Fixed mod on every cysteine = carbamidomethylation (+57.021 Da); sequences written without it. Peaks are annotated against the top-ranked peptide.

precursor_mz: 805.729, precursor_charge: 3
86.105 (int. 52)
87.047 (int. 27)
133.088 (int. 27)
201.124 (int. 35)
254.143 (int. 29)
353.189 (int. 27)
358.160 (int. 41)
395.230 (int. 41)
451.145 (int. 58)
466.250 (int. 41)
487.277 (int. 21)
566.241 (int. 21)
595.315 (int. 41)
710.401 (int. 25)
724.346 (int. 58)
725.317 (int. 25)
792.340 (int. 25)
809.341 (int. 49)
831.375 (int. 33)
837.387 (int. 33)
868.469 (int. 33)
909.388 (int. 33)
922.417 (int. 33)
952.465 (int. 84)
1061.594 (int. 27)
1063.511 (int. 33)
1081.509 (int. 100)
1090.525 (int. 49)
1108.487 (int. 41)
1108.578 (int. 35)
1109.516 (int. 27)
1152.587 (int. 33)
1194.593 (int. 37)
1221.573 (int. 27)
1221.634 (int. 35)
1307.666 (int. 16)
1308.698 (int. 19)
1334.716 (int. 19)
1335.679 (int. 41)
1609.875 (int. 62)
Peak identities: b2 = 201.124 | int. LED = 358.160 | y3 = 395.230 | y5 = 595.315 | y6 = 724.346 | y8 = 952.465 | y9-18 = 1063.511 | y9 = 1081.509 | b10-18 = 1090.525 | y10 = 1194.593 | b11 = 1221.634 | y11 = 1307.666 | b12 = 1334.716
Best hit: LSVGIEHEQDLLEDLEQ[Deamidated]AFTK (85%); none of these (15%)
Formula: C106H167N25O39
Explained intensity: 40%
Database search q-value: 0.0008
Precursor neutral mass: 2414.165 Da

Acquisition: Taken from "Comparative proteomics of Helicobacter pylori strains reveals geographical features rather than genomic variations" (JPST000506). Sample conditions: organism: Helicobacter pylori. Proteins were digested with trypsin.